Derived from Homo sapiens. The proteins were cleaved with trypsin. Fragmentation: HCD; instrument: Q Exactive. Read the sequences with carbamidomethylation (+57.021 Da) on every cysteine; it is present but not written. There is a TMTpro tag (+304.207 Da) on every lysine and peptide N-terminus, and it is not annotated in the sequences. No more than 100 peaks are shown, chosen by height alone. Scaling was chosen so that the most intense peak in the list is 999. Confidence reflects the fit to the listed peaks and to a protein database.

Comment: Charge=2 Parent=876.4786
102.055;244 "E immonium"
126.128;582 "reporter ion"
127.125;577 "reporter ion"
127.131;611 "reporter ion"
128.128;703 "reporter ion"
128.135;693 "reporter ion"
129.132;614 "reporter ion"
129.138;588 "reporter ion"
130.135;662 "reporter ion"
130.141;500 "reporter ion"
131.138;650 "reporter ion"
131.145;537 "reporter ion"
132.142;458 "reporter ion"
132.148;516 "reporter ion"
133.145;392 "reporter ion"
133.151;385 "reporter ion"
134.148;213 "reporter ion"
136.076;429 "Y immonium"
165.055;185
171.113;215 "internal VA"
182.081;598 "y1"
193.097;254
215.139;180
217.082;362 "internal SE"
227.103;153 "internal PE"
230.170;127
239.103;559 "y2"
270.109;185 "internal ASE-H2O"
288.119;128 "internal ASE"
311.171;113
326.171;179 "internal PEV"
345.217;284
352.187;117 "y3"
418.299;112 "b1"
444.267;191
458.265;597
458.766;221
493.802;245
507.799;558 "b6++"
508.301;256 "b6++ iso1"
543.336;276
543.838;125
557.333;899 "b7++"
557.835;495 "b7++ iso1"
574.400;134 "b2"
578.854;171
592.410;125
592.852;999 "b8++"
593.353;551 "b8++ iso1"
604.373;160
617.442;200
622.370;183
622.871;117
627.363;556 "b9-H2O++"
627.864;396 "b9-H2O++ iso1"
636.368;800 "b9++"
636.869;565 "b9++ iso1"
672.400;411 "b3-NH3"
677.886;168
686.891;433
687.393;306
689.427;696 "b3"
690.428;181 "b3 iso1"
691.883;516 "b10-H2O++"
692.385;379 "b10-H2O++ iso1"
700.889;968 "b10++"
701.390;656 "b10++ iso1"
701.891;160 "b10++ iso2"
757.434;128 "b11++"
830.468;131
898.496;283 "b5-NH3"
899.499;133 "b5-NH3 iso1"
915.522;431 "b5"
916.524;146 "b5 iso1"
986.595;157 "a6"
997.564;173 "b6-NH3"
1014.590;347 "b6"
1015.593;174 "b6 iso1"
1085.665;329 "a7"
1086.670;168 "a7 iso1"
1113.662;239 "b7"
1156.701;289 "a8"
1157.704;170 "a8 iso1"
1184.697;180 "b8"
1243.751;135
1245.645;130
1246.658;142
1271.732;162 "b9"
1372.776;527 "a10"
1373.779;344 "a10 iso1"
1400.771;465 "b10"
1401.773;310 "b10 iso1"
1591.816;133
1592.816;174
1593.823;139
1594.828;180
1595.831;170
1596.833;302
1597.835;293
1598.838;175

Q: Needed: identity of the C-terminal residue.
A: Y = tyrosine.

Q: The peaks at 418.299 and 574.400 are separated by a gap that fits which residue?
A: The distance between the peaks is 156.101, which fits the residue mass of arginine (R), 156.101.

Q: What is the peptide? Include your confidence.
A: LRDPEVVASELGY
Est. probability: 0.99
Next best: none in contention

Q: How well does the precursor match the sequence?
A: The calculated m/z is 876.4786, so the error is 0.0 ppm.

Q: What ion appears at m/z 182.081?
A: The ion y1 accounts for m/z 182.081: the last residue (Y), charge 1+.